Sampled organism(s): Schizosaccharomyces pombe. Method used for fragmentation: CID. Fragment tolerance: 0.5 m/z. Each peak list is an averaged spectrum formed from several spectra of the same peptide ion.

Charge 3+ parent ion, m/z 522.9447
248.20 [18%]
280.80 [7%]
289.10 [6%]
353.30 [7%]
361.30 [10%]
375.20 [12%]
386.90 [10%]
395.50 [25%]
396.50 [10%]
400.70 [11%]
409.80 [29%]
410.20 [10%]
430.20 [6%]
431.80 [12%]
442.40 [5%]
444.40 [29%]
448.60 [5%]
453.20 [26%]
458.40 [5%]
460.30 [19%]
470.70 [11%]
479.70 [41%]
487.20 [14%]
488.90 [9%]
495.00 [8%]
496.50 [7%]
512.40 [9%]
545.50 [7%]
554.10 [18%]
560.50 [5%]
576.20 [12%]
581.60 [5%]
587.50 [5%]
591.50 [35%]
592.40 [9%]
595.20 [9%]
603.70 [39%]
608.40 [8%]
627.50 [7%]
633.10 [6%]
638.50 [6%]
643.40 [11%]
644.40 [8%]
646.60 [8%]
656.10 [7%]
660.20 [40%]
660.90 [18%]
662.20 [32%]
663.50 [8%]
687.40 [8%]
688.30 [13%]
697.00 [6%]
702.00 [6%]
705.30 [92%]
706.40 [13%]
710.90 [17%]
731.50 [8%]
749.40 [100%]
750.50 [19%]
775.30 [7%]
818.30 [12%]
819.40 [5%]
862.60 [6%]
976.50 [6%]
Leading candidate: QFTAQEISAMVLTK, probability 99%
Modifications: none | Theoretical neutral mass: 1565.8123 Da | Backbone bonds with an ion: 10 of 13 | Protein match: Ribosome-associated molecular chaperone sks2 (sks2, Q10284) | Protein's organism: Schizosaccharomyces pombe | Residues the ladder does not order: Q1-F2, T3-A4, T13-K14
Annotation: 248.20: y2; 361.30: y3; 460.30: y4; 591.50: y5; 662.20: y6; 749.40: y7; 375.20: y7²⁺; 862.60: y8; 431.80: y8²⁺; 496.50: y9²⁺; 560.50: y10²⁺; 646.60: y12²⁺; 576.20: b5; 705.30: b6; 818.30: b7; 409.80: b7²⁺; 453.20: b8²⁺; 976.50: b9; 488.90: b9²⁺; 554.10: b10²⁺; 603.70: b11²⁺; 660.20: b12²⁺; 430.20: b4-H2O; 688.30: b6-NH3; 400.70: b7-H2O²⁺; 444.40: b8-H2O²⁺; 479.70: b9-H2O²⁺; 702.00: b13-H2O²⁺; 710.90: b13²⁺ or y13-H2O²⁺; 592.40: y5+i; 706.40: b6+i; 750.50: y7+i; 819.40: b7+i